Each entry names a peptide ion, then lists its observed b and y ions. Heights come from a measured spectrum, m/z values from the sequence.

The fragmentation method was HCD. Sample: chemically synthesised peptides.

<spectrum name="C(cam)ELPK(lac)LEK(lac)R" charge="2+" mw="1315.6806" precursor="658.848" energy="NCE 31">
<mz_values>175.119 290.081 375.235 409.243 457.769 500.217 504.278 514.311 617.362 817.478 914.531 1027.615 1156.657</mz_values>
<intensity_values>20 1 18 3 62 1 10 16 14 10 100 7 1</intensity_values>
<ann>"y1+" "b2+" "y2+" "y5++" "y6++" "b4+" "y3+" "y7++" "y4+" "y5+" "y6+" "y7+" "y8+"</ann>
</spectrum>

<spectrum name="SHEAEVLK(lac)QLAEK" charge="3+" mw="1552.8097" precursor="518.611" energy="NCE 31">
<mz_values>147.113 213.093 225.098 276.155 277.614 294.671 327.148 347.193 354.141 383.690 394.729 425.178 451.271 460.277 483.748 547.777 554.221 588.335 604.320 653.289 766.373 788.451 901.535 966.489 1000.604 1094.548</mz_values>
<intensity_values>37 1 34 28 6 3 3 43 18 1 15 24 17 43 10 3 100 56 5 99 59 62 34 4 3 4</intensity_values>
<ann>"y1+" "b4++" "b2+" "y2+" "b5++" "y5++" "b6++" "y3+" "b3+" "b7++" "y6++" "b4+" "y7++" "y4+" "b8++" "b9++" "b5+" "y5+" "b10++" "b6+" "b7+" "y6+" "y7+" "b8+" "y8+" "b9+"</ann>
</spectrum>

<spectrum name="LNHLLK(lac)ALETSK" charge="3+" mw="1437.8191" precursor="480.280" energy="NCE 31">
<mz_values>147.113 228.134 234.145 239.642 289.163 324.682 335.193 365.193 396.242 424.740 431.761 464.235 478.277 577.319 591.361 606.353 648.356 663.375 791.477 848.472 862.515 961.556</mz_values>
<intensity_values>98 14 36 4 12 3 52 62 25 7 11 63 100 63 48 8 100 10 15 25 35 4</intensity_values>
<ann>"y1+" "b2+" "y2+" "b4++" "y5++" "y6++" "y3+" "b3+" "b6++" "y7++" "b7++" "y4+" "b4+" "y5+" "b5+" "y10++" "y6+" "y11++" "b6+" "y7+" "b7+" "y8+"</ann>
</spectrum>

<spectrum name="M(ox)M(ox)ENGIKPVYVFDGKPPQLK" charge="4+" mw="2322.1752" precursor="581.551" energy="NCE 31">
<mz_values>147.113 260.197 291.684 295.078 384.242 388.255 424.121 431.240 441.756 485.308 496.613 515.290 516.746 538.164 539.312 577.006 595.185 634.028 645.983 646.356 677.042 708.269 721.346 726.364 744.417 767.477 778.860 808.464 882.504 893.517 950.538 1029.573 1032.500 1128.641 1195.549 1291.704 1294.617</mz_values>
<intensity_values>53 14 12 22 49 27 19 100 10 31 33 82 2 7 22 4 27 86 11 30 37 28 21 17 23 54 3 6 60 20 7 22 2 13 6 7 2</intensity_values>
<ann>"y1+" "y2+" "y5++" "b2+" "y7++" "y3+" "b3+" "y11+++" "y8++" "y4+" "y13+++" "y9++" "b9++" "b4+" "y14+++" "y15+++" "b5+" "y17+++" "b17+++" "y11++" "y18+++" "b6+" "b12++" "b19+++" "y13++" "y7+" "b13++" "y14++" "y8+" "y16++" "y17++" "y9+" "b18++" "y10+" "b10+" "y11+" "b11+"</ann>
</spectrum>

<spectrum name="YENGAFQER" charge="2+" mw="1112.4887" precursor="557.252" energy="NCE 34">
<mz_values>175.119 290.148 293.113 304.162 354.177 407.156 432.220 464.178 535.215 579.289 650.326 682.283 707.347 821.390 950.433</mz_values>
<intensity_values>20 2 23 8 1 1 12 1 1 32 13 1 37 100 25</intensity_values>
<ann>"y1+" "y4++" "b2+" "y2+" "y6++" "b3+" "y3+" "b4+" "b5+" "y4+" "y5+" "b6+" "y6+" "y7+" "y8+"</ann>
</spectrum>

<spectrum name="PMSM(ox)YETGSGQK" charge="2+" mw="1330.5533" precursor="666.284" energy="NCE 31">
<mz_values>147.113 229.101 275.171 316.133 332.193 419.225 463.168 476.246 508.721 552.237 577.294 617.758 706.337 755.274 856.322 869.400 1016.435 1057.396 1103.467 1234.508</mz_values>
<intensity_values>44 100 8 29 25 11 19 28 1 7 47 6 32 9 7 62 14 2 86 21</intensity_values>
<ann>"y1+" "b2+" "y2+" "b3+" "y3+" "y4+" "b4+" "y5+" "y9++" "y10++" "y6+" "y11++" "y7+" "b6+" "b7+" "y8+" "y9+" "b10+" "y10+" "y11+"</ann>
</spectrum>

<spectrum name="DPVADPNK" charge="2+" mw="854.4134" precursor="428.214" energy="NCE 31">
<mz_values>147.113 213.087 261.156 312.155 358.208 370.701 383.193 473.235 498.219 544.273 595.272 643.341 740.394</mz_values>
<intensity_values>38 47 9 26 100 34 23 19 9 54 7 40 5</intensity_values>
<ann>"y1+" "b2+" "y2+" "b3+" "y3+" "y7++" "b4+" "y4+" "b5+" "y5+" "b6+" "y6+" "y7+"</ann>
</spectrum>

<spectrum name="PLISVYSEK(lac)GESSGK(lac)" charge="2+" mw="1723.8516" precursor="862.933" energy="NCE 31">
<mz_values>211.144 276.155 324.228 411.260 510.329 579.262 636.284 638.327 725.359 814.407 836.400 965.442 1052.474 1215.538 1314.606 1401.638 1514.722 1627.806</mz_values>
<intensity_values>100 5 20 17 1 7 38 4 1 7 10 7 11 51 9 25 8 2</intensity_values>
<ann>"b2+" "y2+" "b3+" "b4+" "b5+" "y5+" "y6+" "b11++" "b13++" "y14++" "y7+" "y8+" "y9+" "y10+" "y11+" "y12+" "y13+" "y14+"</ann>
</spectrum>

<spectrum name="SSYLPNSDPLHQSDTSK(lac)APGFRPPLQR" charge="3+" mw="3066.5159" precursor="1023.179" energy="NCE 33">
<mz_values>175.119 338.135 534.309 610.367 763.926 821.439 864.955 928.984 997.514 1102.582 1203.612 1309.160</mz_values>
<intensity_values>24 24 7 8 11 6 8 10 17 100 8 73</intensity_values>
<ann>"y1+" "b3+" "y9++" "y5+" "y13++" "y14++" "y15++" "y16++" "y17++" "y19++" "y21++" "y23++"</ann>
</spectrum>

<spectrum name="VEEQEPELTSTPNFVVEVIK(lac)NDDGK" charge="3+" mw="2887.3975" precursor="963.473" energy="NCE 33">
<mz_values>147.113 204.134 229.118 319.161 358.161 434.188 486.219 548.231 615.262 748.347 841.357 861.431 954.441 960.500 1055.489 1089.542 1188.611 1243.569 1287.679 1645.843</mz_values>
<intensity_values>22 13 59 19 16 22 21 77 55 100 14 68 26 50 21 66 84 9 36 25</intensity_values>
<ann>"y1+" "y2+" "b2+" "y3+" "b3+" "y4+" "b4+" "y5+" "b5+" "y6+" "b7+" "y7+" "b8+" "y8+" "b9+" "y9+" "y10+" "b11+" "y11+" "y14+"</ann>
</spectrum>